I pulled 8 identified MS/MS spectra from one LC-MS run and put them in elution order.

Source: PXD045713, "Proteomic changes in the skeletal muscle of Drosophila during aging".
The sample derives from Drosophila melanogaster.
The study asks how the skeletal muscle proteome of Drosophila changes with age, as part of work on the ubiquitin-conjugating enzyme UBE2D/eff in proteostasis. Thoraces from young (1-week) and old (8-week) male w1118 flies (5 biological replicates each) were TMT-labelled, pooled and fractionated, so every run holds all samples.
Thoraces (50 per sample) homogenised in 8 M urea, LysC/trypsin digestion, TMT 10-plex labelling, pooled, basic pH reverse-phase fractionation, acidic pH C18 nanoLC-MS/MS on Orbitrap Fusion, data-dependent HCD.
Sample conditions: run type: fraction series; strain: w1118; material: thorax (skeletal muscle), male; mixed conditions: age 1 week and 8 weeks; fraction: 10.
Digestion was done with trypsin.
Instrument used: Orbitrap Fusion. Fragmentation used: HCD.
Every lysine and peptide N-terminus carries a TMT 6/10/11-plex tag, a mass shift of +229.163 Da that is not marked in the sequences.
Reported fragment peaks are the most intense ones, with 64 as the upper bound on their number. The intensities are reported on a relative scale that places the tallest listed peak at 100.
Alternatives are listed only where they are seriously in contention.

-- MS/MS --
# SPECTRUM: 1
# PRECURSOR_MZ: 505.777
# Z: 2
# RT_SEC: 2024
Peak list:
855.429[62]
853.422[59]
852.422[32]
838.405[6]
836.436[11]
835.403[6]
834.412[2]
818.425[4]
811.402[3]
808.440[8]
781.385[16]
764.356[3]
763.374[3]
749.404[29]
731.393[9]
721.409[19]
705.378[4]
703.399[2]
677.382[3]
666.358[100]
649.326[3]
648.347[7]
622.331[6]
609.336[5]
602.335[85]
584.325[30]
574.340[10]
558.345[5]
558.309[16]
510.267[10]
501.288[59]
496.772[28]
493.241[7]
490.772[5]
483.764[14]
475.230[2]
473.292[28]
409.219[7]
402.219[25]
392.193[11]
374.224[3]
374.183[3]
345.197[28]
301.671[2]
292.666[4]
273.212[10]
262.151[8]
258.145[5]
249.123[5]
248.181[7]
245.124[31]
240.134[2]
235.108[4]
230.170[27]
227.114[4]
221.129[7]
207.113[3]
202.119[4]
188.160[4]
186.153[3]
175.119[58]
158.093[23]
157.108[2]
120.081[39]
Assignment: DGVTFSR
Estimated confidence: high
Close rivals: none
Matched intensity: 72%
Matched peaks: 175.119 -> y(1), 262.151 -> y(2), 409.219 -> y(3), 510.267 -> y(4), 609.336 -> y(5), 666.358 -> y(6), 345.197 -> b(1), 402.219 -> b(2), 501.288 -> b(3), 602.335 -> b(4), 749.404 -> b(5), 836.436 -> b(6), 157.108 -> y(1)-H2O, 158.093 -> y(1)-NH3, 245.124 -> y(2)-NH3, 392.193 -> y(3)-NH3, 493.241 -> y(4)-NH3, 648.347 -> y(6)-H2O, 649.326 -> y(6)-NH3, 584.325 -> b(4)-H2O, 731.393 -> b(5)-H2O, 818.425 -> b(6)-H2O, 374.224 -> a(2), 473.292 -> a(3), 574.340 -> a(4), 721.409 -> a(5), 808.440 -> a(6), 496.772 -> p-H2O 2+, 207.113 -> internal FS-CO, 221.129 -> internal TF-CO, 235.108 -> internal FS, 240.134 -> internal GVT-H2O, 249.123 -> internal TF, 258.145 -> internal GVT, 120.081 -> Imm-F, 230.170 -> cleaved tag

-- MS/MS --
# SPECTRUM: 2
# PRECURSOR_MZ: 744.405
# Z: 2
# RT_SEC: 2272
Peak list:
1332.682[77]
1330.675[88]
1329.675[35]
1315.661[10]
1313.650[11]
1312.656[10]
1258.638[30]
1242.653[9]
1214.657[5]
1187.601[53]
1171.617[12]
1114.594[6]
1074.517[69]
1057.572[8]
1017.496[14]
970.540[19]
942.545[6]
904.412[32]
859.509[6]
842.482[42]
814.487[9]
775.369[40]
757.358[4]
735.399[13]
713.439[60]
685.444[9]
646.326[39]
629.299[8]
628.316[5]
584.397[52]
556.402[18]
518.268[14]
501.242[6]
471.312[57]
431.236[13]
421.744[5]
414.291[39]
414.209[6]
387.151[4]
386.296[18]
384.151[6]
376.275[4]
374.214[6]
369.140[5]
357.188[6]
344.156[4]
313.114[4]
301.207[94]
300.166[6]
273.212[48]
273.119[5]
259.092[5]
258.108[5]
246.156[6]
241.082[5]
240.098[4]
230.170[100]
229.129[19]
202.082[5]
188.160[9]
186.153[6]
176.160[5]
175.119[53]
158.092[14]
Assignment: ALGIEEQSGGAAR
Estimated confidence: high
Close rivals: none
Matched intensity: 78%
Matched peaks: 175.119 -> y(1), 246.156 -> y(2), 374.214 -> y(4), 431.236 -> y(5), 518.268 -> y(6), 646.326 -> y(7), 775.369 -> y(8), 904.412 -> y(9), 1017.496 -> y(10), 1074.517 -> y(11), 1187.601 -> y(12), 301.207 -> b(1), 414.291 -> b(2), 471.312 -> b(3), 584.397 -> b(4), 713.439 -> b(5), 842.482 -> b(6), 970.540 -> b(7), 1057.572 -> b(8), 1114.594 -> b(9), 1171.617 -> b(10), 1242.653 -> b(11), 158.092 -> y(1)-NH3, 229.129 -> y(2)-NH3, 300.166 -> y(3)-NH3, 357.188 -> y(4)-NH3, 414.209 -> y(5)-NH3, 501.242 -> y(6)-NH3, 628.316 -> y(7)-H2O, 629.299 -> y(7)-NH3, 757.358 -> y(8)-H2O, 273.212 -> a(1), 386.296 -> a(2), 556.402 -> a(4), 685.444 -> a(5), 814.487 -> a(6), 942.545 -> a(7), 1214.657 -> a(11), 735.399 -> p-H2O 2+, 202.082 -> internal SGG, 240.098 -> internal EQ-H2O, 241.082 -> internal EE-H2O, 258.108 -> internal EQ, 259.092 -> internal EE, 273.119 -> internal QSG, 369.140 -> internal EEQ-H2O, 387.151 -> internal EEQ, 230.170 -> cleaved tag

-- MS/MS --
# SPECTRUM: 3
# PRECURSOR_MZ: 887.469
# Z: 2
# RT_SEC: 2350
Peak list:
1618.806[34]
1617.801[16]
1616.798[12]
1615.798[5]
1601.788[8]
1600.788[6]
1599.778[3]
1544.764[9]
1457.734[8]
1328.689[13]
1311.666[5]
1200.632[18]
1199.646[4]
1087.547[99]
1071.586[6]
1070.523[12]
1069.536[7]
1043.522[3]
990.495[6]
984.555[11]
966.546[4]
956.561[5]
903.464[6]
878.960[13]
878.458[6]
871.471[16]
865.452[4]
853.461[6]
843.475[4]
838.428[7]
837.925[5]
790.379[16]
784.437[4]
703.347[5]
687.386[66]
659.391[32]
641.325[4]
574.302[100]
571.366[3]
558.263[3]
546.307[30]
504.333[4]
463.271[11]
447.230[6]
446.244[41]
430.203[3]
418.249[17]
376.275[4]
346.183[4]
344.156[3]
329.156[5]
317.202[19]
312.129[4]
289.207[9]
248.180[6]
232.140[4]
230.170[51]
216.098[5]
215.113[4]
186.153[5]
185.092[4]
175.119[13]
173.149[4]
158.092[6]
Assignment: SEQLPSISQQTNGR
Estimated confidence: high
Close rivals: none
Matched intensity: 82%
Matched peaks: 175.119 -> y(1), 232.140 -> y(2), 346.183 -> y(3), 447.230 -> y(4), 703.347 -> y(6), 790.379 -> y(7), 903.464 -> y(8), 990.495 -> y(9), 1087.547 -> y(10), 1200.632 -> y(11), 1328.689 -> y(12), 1457.734 -> y(13), 317.202 -> b(1), 446.244 -> b(2), 574.302 -> b(3), 687.386 -> b(4), 784.437 -> b(5), 871.471 -> b(6), 984.555 -> b(7), 1071.586 -> b(8), 1199.646 -> b(9), 158.092 -> y(1)-NH3, 215.113 -> y(2)-NH3, 329.156 -> y(3)-NH3, 430.203 -> y(4)-NH3, 558.263 -> y(5)-NH3, 1069.536 -> y(10)-H2O, 1070.523 -> y(10)-NH3, 1311.666 -> y(12)-NH3, 853.461 -> b(6)-H2O, 966.546 -> b(7)-H2O, 289.207 -> a(1), 418.249 -> a(2), 546.307 -> a(3), 659.391 -> a(4), 843.475 -> a(6), 956.561 -> a(7), 878.458 -> p-H2O 2+, 878.960 -> p-NH3 2+, 185.092 -> internal PS, 216.098 -> internal SQ, 344.156 -> internal SQQ, 641.325 -> internal PSISQQ, 230.170 -> cleaved tag

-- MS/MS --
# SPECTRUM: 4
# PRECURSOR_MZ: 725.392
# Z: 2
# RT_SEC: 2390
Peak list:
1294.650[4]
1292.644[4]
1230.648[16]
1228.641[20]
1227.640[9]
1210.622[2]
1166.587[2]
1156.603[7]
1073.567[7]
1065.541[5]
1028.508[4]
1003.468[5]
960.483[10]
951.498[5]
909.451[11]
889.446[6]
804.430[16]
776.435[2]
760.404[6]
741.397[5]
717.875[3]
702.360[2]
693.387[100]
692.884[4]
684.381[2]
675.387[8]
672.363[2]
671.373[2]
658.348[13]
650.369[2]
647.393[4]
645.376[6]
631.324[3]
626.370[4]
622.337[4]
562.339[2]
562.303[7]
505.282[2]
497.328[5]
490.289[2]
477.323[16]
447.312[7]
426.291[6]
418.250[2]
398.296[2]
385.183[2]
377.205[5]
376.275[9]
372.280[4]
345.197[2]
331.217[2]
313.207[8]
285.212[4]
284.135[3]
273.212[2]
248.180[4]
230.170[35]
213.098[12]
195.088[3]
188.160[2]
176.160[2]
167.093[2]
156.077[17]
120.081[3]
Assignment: DGTQAWDAK
Estimated confidence: fairly high
Close rivals: none
Matched intensity: 14%
Matched peaks: 376.275 -> y(1), 447.312 -> y(2), 562.339 -> y(3), 345.197 -> b(1), 631.324 -> b(4), 702.360 -> b(5), 1003.468 -> b(7), 230.170 -> cleaved tag

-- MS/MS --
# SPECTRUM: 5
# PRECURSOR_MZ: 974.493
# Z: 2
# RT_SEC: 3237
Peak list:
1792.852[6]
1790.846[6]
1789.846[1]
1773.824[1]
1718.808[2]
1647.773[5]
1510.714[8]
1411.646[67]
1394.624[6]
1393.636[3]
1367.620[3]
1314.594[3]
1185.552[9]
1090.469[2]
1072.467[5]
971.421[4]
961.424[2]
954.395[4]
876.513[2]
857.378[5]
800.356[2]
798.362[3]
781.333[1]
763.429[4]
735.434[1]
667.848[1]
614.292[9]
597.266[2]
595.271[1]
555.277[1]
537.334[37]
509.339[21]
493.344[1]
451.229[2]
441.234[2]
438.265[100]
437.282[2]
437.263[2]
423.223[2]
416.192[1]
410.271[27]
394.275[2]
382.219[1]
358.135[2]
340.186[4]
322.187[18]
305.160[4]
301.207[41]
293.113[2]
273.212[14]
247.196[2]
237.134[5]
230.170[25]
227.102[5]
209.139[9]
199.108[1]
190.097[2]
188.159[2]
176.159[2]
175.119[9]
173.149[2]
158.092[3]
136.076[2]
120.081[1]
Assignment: AHVPELTNGGEYEFR
Estimated confidence: high
Close rivals: none
Matched intensity: 91%
Matched peaks: 175.119 -> y(1), 322.187 -> y(2), 451.229 -> y(3), 614.292 -> y(4), 800.356 -> y(6), 857.378 -> y(7), 971.421 -> y(8), 1072.467 -> y(9), 1185.552 -> y(10), 1314.594 -> y(11), 1411.646 -> y(12), 1510.714 -> y(13), 1647.773 -> y(14), 301.207 -> b(1), 438.265 -> b(2), 537.334 -> b(3), 763.429 -> b(5), 876.513 -> b(6), 667.848 -> b(11) 2+, 158.092 -> y(1)-NH3, 305.160 -> y(2)-NH3, 597.266 -> y(4)-NH3, 954.395 -> y(8)-NH3, 1393.636 -> y(12)-H2O, 1394.624 -> y(12)-NH3, 273.212 -> a(1), 410.271 -> a(2), 509.339 -> a(3), 735.434 -> a(5), 199.108 -> internal PE-CO, 209.139 -> internal HV-CO, 227.102 -> internal PE, 237.134 -> internal HV, 293.113 -> internal EY, 340.186 -> internal PEL, 358.135 -> internal NGGE, 441.234 -> internal PELT, 555.277 -> internal PELTN, 120.081 -> Imm-F, 136.076 -> Imm-Y, 230.170 -> cleaved tag

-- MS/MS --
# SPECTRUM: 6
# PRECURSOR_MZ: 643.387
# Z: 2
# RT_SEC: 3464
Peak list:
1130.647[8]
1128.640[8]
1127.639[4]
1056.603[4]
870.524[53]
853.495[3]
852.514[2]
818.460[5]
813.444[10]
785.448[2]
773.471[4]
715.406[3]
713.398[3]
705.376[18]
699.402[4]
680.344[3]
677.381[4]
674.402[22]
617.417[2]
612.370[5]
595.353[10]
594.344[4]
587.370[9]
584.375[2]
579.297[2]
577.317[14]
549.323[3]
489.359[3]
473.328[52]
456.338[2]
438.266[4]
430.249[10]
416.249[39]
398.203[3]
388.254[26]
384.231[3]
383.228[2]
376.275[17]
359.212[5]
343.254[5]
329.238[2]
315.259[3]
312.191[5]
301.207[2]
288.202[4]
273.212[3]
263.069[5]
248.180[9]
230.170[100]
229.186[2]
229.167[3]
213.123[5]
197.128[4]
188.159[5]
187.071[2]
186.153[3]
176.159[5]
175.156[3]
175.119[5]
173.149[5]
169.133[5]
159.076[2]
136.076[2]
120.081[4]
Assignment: WPVSNPK
Estimated confidence: high
Close rivals: none
Matched intensity: 63%
Matched peaks: 376.275 -> y(1), 473.328 -> y(2), 587.370 -> y(3), 674.402 -> y(4), 773.471 -> y(5), 870.524 -> y(6), 416.249 -> b(1), 612.370 -> b(3), 699.402 -> b(4), 813.444 -> b(5), 852.514 -> y(6)-H2O, 853.495 -> y(6)-NH3, 388.254 -> a(1), 584.375 -> a(3), 785.448 -> a(5), 169.133 -> internal PV-CO, 197.128 -> internal PV, 398.203 -> internal PVSN, 230.170 -> cleaved tag

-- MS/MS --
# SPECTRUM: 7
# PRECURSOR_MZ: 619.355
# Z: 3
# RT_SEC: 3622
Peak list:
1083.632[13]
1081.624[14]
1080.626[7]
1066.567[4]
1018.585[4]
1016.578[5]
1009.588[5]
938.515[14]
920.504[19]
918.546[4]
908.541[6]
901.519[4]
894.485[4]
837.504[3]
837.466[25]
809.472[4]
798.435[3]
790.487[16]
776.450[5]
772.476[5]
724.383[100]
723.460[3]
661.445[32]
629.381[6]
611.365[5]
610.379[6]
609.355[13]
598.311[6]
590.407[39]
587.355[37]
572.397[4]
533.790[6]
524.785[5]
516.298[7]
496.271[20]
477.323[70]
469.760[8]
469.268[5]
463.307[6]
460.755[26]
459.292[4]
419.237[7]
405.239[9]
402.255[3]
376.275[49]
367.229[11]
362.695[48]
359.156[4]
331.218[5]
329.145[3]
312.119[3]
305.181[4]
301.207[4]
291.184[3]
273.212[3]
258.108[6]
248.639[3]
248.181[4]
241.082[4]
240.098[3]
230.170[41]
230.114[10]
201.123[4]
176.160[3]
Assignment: HELDITQEALTK
Estimated confidence: high
Close rivals: none
Matched intensity: 76%
Matched peaks: 376.275 -> y(1), 477.323 -> y(2), 590.407 -> y(3), 661.445 -> y(4), 790.487 -> y(5), 918.546 -> y(6), 367.229 -> b(1), 496.271 -> b(2), 248.639 -> b(2) 2+, 609.355 -> b(3), 305.181 -> b(3) 2+, 724.383 -> b(4), 362.695 -> b(4) 2+, 837.466 -> b(5), 419.237 -> b(5) 2+, 938.515 -> b(6), 469.760 -> b(6) 2+, 1066.567 -> b(7), 533.790 -> b(7) 2+, 598.311 -> b(8) 2+, 572.397 -> y(3)-H2O, 772.476 -> y(5)-H2O, 901.519 -> y(6)-NH3, 920.504 -> b(6)-H2O, 460.755 -> b(6)-H2O 2+, 524.785 -> b(7)-H2O 2+, 809.472 -> a(5), 230.114 -> internal TQ, 240.098 -> internal QE-H2O, 258.108 -> internal QE, 329.145 -> internal QEA, 359.156 -> internal TQE, 230.170 -> cleaved tag
Probably co-isolated: TANLFSK (2+), giving 402.255 -> b(2), 463.307 -> y(2), 516.298 -> b(3), 610.379 -> y(3), 629.381 -> b(4), 723.460 -> y(4), 776.450 -> b(5), 837.504 -> y(5), 908.541 -> y(6)

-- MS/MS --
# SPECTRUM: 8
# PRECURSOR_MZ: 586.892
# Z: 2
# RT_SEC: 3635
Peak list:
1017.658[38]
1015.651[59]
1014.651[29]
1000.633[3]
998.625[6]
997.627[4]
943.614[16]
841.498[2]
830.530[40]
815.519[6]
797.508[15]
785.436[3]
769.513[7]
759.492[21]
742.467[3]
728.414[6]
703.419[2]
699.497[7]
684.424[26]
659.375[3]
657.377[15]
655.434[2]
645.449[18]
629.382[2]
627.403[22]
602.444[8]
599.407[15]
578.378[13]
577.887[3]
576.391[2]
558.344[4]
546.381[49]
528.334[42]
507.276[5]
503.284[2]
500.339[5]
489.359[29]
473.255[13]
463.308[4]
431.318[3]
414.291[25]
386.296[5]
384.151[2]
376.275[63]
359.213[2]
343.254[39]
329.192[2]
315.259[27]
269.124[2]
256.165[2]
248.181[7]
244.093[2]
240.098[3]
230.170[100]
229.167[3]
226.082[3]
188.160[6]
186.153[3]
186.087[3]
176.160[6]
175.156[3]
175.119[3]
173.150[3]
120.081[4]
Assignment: LANVGIK
Estimated confidence: high
Close rivals: none
Matched intensity: 66%
Matched peaks: 376.275 -> y(1), 489.359 -> y(2), 546.381 -> y(3), 645.449 -> y(4), 759.492 -> y(5), 830.530 -> y(6), 343.254 -> b(1), 414.291 -> b(2), 528.334 -> b(3), 627.403 -> b(4), 684.424 -> b(5), 797.508 -> b(6), 742.467 -> y(5)-NH3, 315.259 -> a(1), 386.296 -> a(2), 500.339 -> a(3), 599.407 -> a(4), 769.513 -> a(6), 577.887 -> p-H2O 2+, 578.378 -> p-NH3 2+, 186.087 -> internal AN, 230.170 -> cleaved tag